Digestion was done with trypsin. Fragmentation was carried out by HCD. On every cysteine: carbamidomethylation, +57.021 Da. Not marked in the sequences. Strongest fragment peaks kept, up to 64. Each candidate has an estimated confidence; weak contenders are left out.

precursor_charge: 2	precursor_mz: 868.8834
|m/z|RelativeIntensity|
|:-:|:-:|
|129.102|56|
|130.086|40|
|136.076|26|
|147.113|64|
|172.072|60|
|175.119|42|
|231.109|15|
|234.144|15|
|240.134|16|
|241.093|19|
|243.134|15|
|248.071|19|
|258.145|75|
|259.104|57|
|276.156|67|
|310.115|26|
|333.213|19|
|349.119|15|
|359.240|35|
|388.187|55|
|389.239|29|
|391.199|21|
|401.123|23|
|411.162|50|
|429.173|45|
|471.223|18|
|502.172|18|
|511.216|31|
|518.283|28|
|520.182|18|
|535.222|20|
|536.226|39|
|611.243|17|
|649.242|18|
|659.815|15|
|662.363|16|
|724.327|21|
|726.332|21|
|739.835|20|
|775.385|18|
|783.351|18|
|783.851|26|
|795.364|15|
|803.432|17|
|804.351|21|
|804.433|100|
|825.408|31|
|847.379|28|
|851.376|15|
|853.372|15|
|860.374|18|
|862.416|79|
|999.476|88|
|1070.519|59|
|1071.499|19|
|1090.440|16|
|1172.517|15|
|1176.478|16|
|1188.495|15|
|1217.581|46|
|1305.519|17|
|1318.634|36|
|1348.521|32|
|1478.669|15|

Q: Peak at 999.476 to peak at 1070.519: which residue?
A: A residue mass of 71.037, that of alanine (A), matches the observed gap of 71.043.

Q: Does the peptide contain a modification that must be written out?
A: Yes, as follows: carbamylation on the N-terminus.

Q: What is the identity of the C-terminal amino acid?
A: Lysine, written K.

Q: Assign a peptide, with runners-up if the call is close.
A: [+43.0058]-GASCTFAHSQEELEK
Estimated probability: 99%

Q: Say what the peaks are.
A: [(129.102, "y1-H2O"), (130.086, "y1-NH3"), (147.113, "y1"), (172.072, "b2"), (231.109, "a3"), (241.093, "b3-H2O"), (243.134, "int(EL)"), (248.071, "int(SC)"), (258.145, "y2-H2O"), (259.104, "b3"), (276.156, "y2"), (349.119, "int(SCT)"), (389.239, "y3"), (401.123, "b4-H2O"), (429.173, "b8-H2O²⁺"), (502.172, "b5-H2O"), (518.283, "y4"), (520.182, "b5"), (649.242, "b6-H2O"), (659.815, "y11²⁺"), (739.835, "y12²⁺"), (775.385, "y6"), (783.351, "y13²⁺"), (783.851, "y13²⁺ 13C"), (860.374, "parent-NH3²⁺"), (862.416, "y7"), (999.476, "y8"), (1070.519, "y9"), (1090.440, "b10"), (1217.581, "y10"), (1318.634, "y11"), (1348.521, "b12"), (1478.669, "y12")]

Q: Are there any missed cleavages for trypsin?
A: No.

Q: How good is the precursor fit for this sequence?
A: The calculated m/z is 868.8809, so the error is +2.9 ppm.

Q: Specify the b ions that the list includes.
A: b2, b3, b5, b10 and b12.

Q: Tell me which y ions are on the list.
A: y1, y2, y3, y4, y6, y7, y8, y9, y10, y11, y12 and y13.